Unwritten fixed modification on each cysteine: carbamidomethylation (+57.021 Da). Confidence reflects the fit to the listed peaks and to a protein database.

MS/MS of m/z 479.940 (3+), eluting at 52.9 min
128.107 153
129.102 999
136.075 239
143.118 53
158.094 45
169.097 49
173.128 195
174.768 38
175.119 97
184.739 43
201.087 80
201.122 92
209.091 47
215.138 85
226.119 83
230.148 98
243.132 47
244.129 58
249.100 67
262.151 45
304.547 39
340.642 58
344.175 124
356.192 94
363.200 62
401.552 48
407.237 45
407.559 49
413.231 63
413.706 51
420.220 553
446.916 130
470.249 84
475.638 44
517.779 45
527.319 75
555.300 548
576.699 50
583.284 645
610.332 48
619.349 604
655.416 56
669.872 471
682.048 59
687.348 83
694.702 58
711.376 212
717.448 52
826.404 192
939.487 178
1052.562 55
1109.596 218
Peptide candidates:
1. VTKGLLDKYGTSR, 99%
Modified residues: none; Elemental formula: C63H108N18O20
Peak identities: Y immonium 136.075 | y1-NH3 158.094 | a2 173.128 | y1 175.119 | b2 201.122 | int TK 230.148 | int DK 244.129 | y2 262.151 | y6++ 356.192 | y3 363.200 | y11+++ 413.231 | y7++ 413.706 | y4 420.220 | y12+++ 446.916 | y8++ 470.249 | y9-H2O++ 517.779 | y10++ 555.300 | y5 583.284 | y11++ 619.349 | y12++ 669.872 | y6 711.376 | y7 826.404 | y8 939.487 | y9 1052.562 | y10 1109.596

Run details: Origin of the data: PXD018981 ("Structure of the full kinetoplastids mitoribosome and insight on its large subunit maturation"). The study's record names Leishmania tarentolae and Trypanosoma cruzi cruzi. Protease for the digest: trypsin. For these measurements the instrument was Q Exactive.